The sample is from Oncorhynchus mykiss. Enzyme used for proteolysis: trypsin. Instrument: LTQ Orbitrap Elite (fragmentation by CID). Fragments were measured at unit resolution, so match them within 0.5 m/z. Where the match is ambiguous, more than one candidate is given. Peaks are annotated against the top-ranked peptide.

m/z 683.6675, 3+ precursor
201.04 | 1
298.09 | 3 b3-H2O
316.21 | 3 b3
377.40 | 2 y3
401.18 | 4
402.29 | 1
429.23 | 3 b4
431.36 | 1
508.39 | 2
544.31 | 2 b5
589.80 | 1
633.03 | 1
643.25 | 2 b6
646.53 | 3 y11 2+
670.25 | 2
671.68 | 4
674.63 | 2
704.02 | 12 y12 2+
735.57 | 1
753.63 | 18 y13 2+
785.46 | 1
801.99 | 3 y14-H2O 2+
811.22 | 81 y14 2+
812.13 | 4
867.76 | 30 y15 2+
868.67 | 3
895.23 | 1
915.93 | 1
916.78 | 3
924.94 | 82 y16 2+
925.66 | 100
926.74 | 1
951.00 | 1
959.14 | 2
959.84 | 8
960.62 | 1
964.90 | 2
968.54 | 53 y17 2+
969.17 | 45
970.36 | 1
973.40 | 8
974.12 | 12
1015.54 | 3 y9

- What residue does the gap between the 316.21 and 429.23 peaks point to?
  Difference 113.02, in line with leucine or isoleucine (L/I) (residue mass 113.08).

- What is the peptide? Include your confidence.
  ISDIDVDLYTEDHGVMVK, probability 99%

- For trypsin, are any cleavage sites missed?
  None.